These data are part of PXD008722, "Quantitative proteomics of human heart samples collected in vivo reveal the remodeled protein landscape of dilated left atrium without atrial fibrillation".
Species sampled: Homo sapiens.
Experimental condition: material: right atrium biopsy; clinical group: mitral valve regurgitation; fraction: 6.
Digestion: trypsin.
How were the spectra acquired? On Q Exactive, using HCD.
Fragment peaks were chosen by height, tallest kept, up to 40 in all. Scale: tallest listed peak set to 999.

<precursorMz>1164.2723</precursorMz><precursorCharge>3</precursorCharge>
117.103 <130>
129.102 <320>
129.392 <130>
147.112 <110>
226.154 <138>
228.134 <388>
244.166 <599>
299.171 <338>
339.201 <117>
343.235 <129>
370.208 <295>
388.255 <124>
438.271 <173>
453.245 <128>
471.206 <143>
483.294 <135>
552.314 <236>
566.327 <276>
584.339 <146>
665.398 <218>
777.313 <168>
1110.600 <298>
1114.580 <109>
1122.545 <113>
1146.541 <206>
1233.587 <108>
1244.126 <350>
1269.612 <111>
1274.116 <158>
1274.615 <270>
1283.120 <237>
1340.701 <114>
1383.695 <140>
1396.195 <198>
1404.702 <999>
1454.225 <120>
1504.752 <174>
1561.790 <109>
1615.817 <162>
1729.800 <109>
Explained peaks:
m/z 147.112: y1 +K
m/z 244.166: y2 +P
m/z 343.235: y3 +V
m/z 1340.701: y12
m/z 1729.800: y15 +NC[+57.0215]D
m/z 1244.126: y22++
m/z 1404.702: y25++ +PSH
m/z 1454.225: y26++ +V
m/z 1504.752: y27++ +T
m/z 228.134: b2 +VQ
m/z 299.171: b3 +A
m/z 370.208: b4 +A
m/z 483.294: b5 +L
m/z 584.339: b6 +T
m/z 129.102: y1-H2O
m/z 226.154: y2-H2O
m/z 1396.195: y25-NH3++
m/z 566.327: b6-H2O
m/z 665.398: b7-H2O
m/z 1615.817: b30-NH3++
Potential peptides:
#1 VQAALTVPSHPYGITLLNC[+57.0215]DGHSMTLGWKVPK, 90%
Formula: C157H248N42O44S2
Precursor error: +1.4 ppm
Share of listed intensity explained: 62%
Backbone bonds with an ion: 12 of 31
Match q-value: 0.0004
Protein match: Myomesin-2 (MYOM2, P54296)
Observed mass: 3489.795 Da
Stretches of unproven order: V1-Q2, P8-H10, P11-L17, N18-D20, G21-K29